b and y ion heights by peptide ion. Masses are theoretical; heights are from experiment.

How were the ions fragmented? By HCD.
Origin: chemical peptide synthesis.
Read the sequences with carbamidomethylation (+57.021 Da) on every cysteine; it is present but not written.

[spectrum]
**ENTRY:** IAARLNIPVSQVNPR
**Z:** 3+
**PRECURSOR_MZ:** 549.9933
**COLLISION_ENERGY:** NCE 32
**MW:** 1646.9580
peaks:
[185.128, 8] b2,[272.172, 7] y2,[320.200, 14] b6++,[376.742, 9] b7++,[386.215, 16] y3,[425.269, 17] b8++,[448.751, 28] y8++,[485.283, 28] y4
[525.351, 7] b5,[613.342, 21] y5,[639.394, 60] b6,[700.374, 100] y6,[732.426, 21] y13++,[752.478, 76] b7,[767.944, 13] y14++,[799.442, 22] y7
[896.495, 51] y8,[948.599, 10] b9

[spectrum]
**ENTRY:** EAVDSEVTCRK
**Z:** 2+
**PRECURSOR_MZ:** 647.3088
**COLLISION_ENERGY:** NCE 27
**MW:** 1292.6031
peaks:
[147.113, 29] y1,[201.087, 57] b2,[300.155, 10] b3,[303.214, 4] y2,[415.182, 17] b4,[440.221, 40] y7++,[463.245, 13] y3,[497.735, 37] y8++
[502.214, 5] b5,[547.269, 100] y9++,[564.292, 50] y4,[582.788, 33] y10++,[631.257, 9] b6,[663.361, 44] y5,[730.325, 3] b7,[792.403, 24] y6
[879.435, 54] y7,[994.462, 86] y8,[1093.531, 25] y9,[1147.505, 23] b10

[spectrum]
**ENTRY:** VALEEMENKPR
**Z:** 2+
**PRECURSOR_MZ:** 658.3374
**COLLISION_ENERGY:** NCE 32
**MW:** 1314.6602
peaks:
[171.113, 70] b2,[175.119, 18] y1,[272.172, 48] y2,[284.197, 26] b3,[387.700, 5] y6++,[400.267, 12] y3,[413.239, 10] b4,[452.221, 17] y7++
[514.310, 31] y4,[516.743, 31] y8++,[542.282, 4] b5,[573.285, 87] y9++,[608.803, 63] y10++,[643.352, 43] y5,[673.323, 2] b6,[774.393, 68] y6
[802.365, 2] b7,[903.435, 97] y7,[1032.478, 100] y8,[1145.562, 53] y9,[1216.599, 15] y10

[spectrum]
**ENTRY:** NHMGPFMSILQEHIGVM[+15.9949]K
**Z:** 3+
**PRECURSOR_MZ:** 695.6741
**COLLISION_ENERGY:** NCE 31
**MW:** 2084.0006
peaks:
[147.113, 14] y1,[252.109, 100] b2,[294.148, 16] y2,[342.650, 1] b6++,[350.694, 4] y6++,[383.150, 32] b3,[393.217, 2] y3,[408.170, 3] b7++
[415.215, 2] y7++,[440.171, 11] b4,[450.238, 24] y4,[451.686, 7] b8++,[479.245, 2] y8++,[535.787, 8] y9++,[563.322, 15] y5,[592.329, 2] y10++
[635.845, 2] y11++,[684.292, 21] b6,[700.381, 16] y6,[761.850, 6] b13++,[815.333, 11] b7,[818.392, 2] b14++,[823.426, 7] y14++,[829.424, 18] y7
[846.903, 5] b15++,[851.936, 16] y15++,[896.437, 3] b16++,[902.365, 18] b8,[917.457, 12] y16++,[957.482, 18] y8,[969.955, 2] b17++,[1015.449, 13] b9
[1070.566, 21] y9,[1128.533, 5] b10,[1183.650, 4] y10,[1256.591, 2] b11,[1270.682, 10] y11,[1385.634, 3] b12,[1401.723, 4] y12

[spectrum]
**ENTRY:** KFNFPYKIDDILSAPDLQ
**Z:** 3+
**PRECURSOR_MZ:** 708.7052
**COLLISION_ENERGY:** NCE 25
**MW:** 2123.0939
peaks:
[147.076, 100] y1,[260.160, 21] y2,[375.187, 1] y3,[390.214, 2] b3,[472.240, 38] y4,[537.282, 10] b4,[543.277, 7] y5,[630.309, 3] y6
[634.819, 2] b10++,[691.361, 9] b11++,[743.393, 2] y7,[747.903, 13] b12++,[791.419, 10] b13++,[797.398, 4] b6,[826.938, 51] b14++,[856.477, 2] y8
[875.464, 4] b15++,[924.973, 2] y16++,[925.493, 2] b7,[932.978, 62] b16++,[989.520, 47] b17++

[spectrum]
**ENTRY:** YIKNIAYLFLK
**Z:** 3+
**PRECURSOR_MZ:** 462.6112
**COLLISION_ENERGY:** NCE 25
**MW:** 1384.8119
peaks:
[147.113, 7] y1,[260.197, 10] y2,[260.678, 2] y4++,[277.155, 15] b2,[316.692, 3] b5++,[342.210, 8] y5++,[352.211, 5] b6++,[405.250, 2] b3
[407.265, 25] y3,[519.293, 15] b4,[520.349, 31] y4,[555.340, 18] y9++,[611.882, 8] y10++,[632.377, 33] b5,[683.413, 100] y5,[703.414, 15] b6
[754.450, 17] y6,[866.477, 6] b7,[981.577, 5] y8

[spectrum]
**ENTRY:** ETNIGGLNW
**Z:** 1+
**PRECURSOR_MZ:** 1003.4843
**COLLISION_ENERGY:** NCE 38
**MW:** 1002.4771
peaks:
[205.097, 26] y1,[231.098, 43] b2,[319.140, 51] y2,[345.140, 100] b3,[458.225, 15] b4,[572.267, 13] b6,[685.352, 4] b7

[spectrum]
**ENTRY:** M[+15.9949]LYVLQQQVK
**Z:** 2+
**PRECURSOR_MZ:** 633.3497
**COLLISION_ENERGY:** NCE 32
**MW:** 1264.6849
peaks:
[147.113, 25] y1,[246.181, 19] y2,[261.127, 83] b2,[372.224, 2] y6++,[374.240, 18] y3,[424.190, 100] b3,[502.298, 25] y4,[503.290, 5] y8++
[523.258, 16] b4,[630.357, 28] y5,[636.343, 4] b5,[743.441, 80] y6,[764.401, 4] b6,[842.509, 76] y7,[892.460, 2] b7,[1005.573, 93] y8
[1020.518, 2] b8,[1118.657, 9] y9

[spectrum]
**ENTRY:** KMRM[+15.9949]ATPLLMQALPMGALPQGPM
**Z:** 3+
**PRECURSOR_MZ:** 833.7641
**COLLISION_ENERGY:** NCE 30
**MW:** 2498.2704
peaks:
[150.058, 2] y1,[247.111, 81] y2,[304.133, 39] y3,[368.186, 3] b6++,[432.191, 5] y4,[473.254, 5] b8++,[529.244, 100] y5,[529.796, 7] b9++
[595.316, 6] b10++,[642.328, 7] y6,[659.346, 15] b11++,[694.864, 35] b12++,[735.364, 4] b6,[751.406, 27] b13++,[865.453, 5] b15++,[893.964, 8] b16++
[929.482, 24] b17++,[945.501, 5] b8,[986.024, 21] b18++,[998.480, 15] y10,[1058.585, 4] b9,[1098.580, 6] b20++,[1127.091, 9] b21++,[1189.625, 3] b10
[1388.721, 3] b12,[1501.805, 13] b13

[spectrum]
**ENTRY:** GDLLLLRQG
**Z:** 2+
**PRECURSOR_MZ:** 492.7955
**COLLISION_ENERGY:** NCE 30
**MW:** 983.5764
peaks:
[173.056, 4] b2,[204.098, 4] y2,[286.140, 49] b3,[350.229, 1] y6++,[360.199, 19] y3,[399.224, 15] b4,[473.283, 57] y4,[512.308, 5] b5
[586.367, 100] y5,[699.451, 43] y6,[781.493, 5] b7,[812.535, 4] y7

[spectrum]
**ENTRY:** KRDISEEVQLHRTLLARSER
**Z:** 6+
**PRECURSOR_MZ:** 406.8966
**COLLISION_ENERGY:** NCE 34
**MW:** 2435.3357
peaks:
[175.119, 43] y1,[200.619, 5] b3++,[257.161, 1] b4++,[274.151, 3] y4++,[285.203, 3] b2,[300.677, 5] b5++,[304.162, 4] y2,[309.670, 7] y5++
[365.198, 20] b6++,[366.212, 15] y6++,[367.888, 15] y9+++,[391.194, 15] y3,[400.230, 22] b3,[413.574, 82] y10+++,[422.754, 7] y7++,[429.719, 22] b7++
[451.269, 100] y11+++,[473.277, 28] y8++,[479.254, 7] b8++,[493.955, 86] y12+++,[497.939, 4] b12+++,[513.314, 7] b4,[526.978, 30] y13+++,[551.328, 1] y9++
[569.992, 20] y14+++,[600.346, 4] b5,[607.011, 7] b15+++,[613.006, 5] y15+++,[618.332, 1] y5,[619.857, 1] y10++,[642.017, 3] y16+++,[729.389, 12] b6
[858.432, 11] b7

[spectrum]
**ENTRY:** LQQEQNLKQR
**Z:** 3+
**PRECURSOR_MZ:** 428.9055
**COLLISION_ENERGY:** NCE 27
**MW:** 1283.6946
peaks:
[175.119, 16] y1,[242.150, 42] b2,[272.682, 2] y4++,[303.178, 30] y2,[329.703, 8] y5++,[370.208, 4] b3,[393.733, 16] y6++,[431.272, 34] y3
[458.254, 34] y7++,[522.283, 100] y8++,[544.357, 14] y4,[586.313, 36] y9++,[658.399, 22] y5,[786.458, 22] y6,[915.501, 12] y7

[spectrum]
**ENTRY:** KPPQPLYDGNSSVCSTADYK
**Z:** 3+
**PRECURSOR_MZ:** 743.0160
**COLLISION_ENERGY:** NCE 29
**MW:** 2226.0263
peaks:
[147.113, 8] y1,[226.155, 7] b2,[274.663, 2] b5++,[310.176, 28] y2,[331.205, 2] b6++,[412.737, 2] b7++,[422.679, 12] y7++,[425.203, 11] y3
[451.266, 28] b4,[470.250, 2] b8++,[472.213, 7] y8++,[496.240, 11] y4,[498.761, 3] b9++,[548.319, 1] b5,[555.783, 6] b10++,[559.245, 1] y10++
[597.288, 15] y5,[599.299, 11] b11++,[642.815, 4] b12++,[661.403, 13] b6,[684.320, 39] y6,[692.349, 3] b13++,[772.364, 2] b14++,[824.466, 12] b7
[844.351, 100] y7,[888.891, 5] y16++,[939.493, 11] b8,[943.419, 33] y8,[996.515, 10] b9,[1001.447, 1] y18++,[1030.451, 28] y9,[1110.558, 11] b10
[1117.483, 11] y10,[1197.590, 4] b11,[1231.526, 2] y11,[1284.622, 6] b12,[1288.547, 2] y12,[1383.690, 5] b13,[1403.574, 2] y13

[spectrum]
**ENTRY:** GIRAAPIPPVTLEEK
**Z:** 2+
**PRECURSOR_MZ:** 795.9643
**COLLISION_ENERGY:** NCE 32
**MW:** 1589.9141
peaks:
[147.113, 24] y1,[171.113, 5] b2,[276.155, 22] y2,[327.214, 2] b3,[388.742, 17] b8++,[405.198, 4] y3,[437.269, 4] b9++,[469.288, 4] b5
[486.803, 3] b10++,[518.282, 13] y4,[537.327, 4] b11++,[619.330, 17] y5,[658.390, 5] b13++,[679.425, 100] b7,[776.478, 9] b8,[815.451, 11] y7
[912.504, 48] y8,[972.599, 18] b10,[1073.647, 14] b11,[1122.641, 5] y10,[1186.731, 9] b12,[1315.773, 24] b13,[1444.816, 11] b14